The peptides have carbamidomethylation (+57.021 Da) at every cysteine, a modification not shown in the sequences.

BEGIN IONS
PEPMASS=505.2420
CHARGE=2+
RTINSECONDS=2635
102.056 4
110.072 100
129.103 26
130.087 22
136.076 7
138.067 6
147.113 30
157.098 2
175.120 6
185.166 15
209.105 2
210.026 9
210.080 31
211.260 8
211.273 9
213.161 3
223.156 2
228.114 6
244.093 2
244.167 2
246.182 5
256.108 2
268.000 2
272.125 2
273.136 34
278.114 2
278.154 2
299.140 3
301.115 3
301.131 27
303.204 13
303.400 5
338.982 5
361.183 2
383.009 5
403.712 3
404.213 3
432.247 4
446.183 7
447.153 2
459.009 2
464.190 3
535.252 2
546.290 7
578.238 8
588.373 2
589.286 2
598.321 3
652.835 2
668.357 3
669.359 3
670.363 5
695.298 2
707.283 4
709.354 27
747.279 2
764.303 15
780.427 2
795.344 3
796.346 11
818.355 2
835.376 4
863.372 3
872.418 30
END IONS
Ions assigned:
mz,ion
147.113,y1 +K
246.182,y2 +V
303.204,y3 +G
432.247,y4 +E
546.290,y5 +N
709.354,y6 +Y
872.418,y7 +Y
301.131,b2 +HY
464.190,b3 +Y
578.238,b4 +N
707.283,b5 +E
764.303,b6 +G
863.372,b7 +V
129.103,y1-H2O
130.087,y1-NH3
446.183,b3-H2O
747.279,b6-NH3
273.136,a2
835.376,a7
157.098,int. GV
244.093,int. NE
278.114,int. YN
301.115,int. NEG
102.056,imm E
110.072,imm H
136.076,imm Y
Top hit: HYYNEGVK, confident
Molecular formula: C46H64N12O14
Calculated mass: 1008.4665 Da
Matched intensity: 69%
Bond coverage: 7 of 7
Protein: MICOS complex subunit MIC13 homolog QIL1 (QIL1, Q9VVH3)
Protein positions: 72-79

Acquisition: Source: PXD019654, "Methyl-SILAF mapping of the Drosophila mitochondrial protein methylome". The analysed material came from Drosophila melanogaster. The peptides result from digestion with trypsin. Tandem mass spectra were obtained by HCD.